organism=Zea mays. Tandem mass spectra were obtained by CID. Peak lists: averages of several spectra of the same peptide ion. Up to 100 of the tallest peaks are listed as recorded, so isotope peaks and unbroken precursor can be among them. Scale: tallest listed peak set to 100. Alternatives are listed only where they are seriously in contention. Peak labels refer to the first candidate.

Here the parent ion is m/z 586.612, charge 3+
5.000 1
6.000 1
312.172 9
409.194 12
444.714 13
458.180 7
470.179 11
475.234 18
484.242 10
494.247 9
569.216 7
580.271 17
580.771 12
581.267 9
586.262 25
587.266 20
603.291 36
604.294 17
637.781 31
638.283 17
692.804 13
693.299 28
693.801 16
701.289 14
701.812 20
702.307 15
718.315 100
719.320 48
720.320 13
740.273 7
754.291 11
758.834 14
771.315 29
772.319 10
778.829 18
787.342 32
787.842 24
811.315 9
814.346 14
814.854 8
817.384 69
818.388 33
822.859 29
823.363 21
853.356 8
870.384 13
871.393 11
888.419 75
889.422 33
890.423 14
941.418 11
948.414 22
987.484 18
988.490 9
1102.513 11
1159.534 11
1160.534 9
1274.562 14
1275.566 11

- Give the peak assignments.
  - 312.17: y2 +HR
- 475.23: y3 +Y
- 603.29: y4 +Q
- 718.32: y5 +D
- 817.38: y6 +V
- 409.19: y6++
- 888.42: y7 +A
- 444.71: y7++
- 987.48: y8 +V
- 494.25: y8++
- 1102.51: y9 +D
- 1159.53: y10 +G
- 580.27: y10++
- 1274.56: y11 +N[Deamidated]
- 637.78: y11++
- 701.81: y12++ +Q
- 758.83: y13++ +N
- 787.34: y14++ +G
- 822.86: y15++ +A
- 484.24: b5
- 771.32: b8 +N[Deamidated]GD
- 870.38: b9 +V
- 941.42: b10 +A
- 701.29: y5-NH3
- 692.80: y12-H2O++
- 693.30: y12-NH3++
- 778.83: y14-NH3++
- 814.35: y15-NH3++
- 754.29: b8-NH3
- 853.36: b9-NH3
- 580.77: y10++ M+1
- 581.27: y10++ M+2
- 604.29: y4 M+1
- 638.28: y11++ M+1
- 693.80: y12-NH3++ M+1
- 702.31: y12++ M+1
- 719.32: y5 M+1
- 720.32: y5 M+2
- 772.32: b8 M+1
- 787.84: y14++ M+1
- 814.85: y15-NH3++ M+1
- 818.39: y6 M+1
- 823.36: y15++ M+1
- 871.39: b9 M+1
- 889.42: y7 M+1
- 890.42: y7 M+2
- 988.49: y8 M+1
- 1160.53: y10 M+1
- 1275.57: y11 M+1

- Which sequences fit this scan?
  IAGNQN[Deamidated]GDVAVDQYHR (confidence 0.99)

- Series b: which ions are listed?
  b5, b8, b9 and b10.

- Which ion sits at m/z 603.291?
  The ion y4 accounts for m/z 603.291: the last 4 residues (QYHR), charge 1+.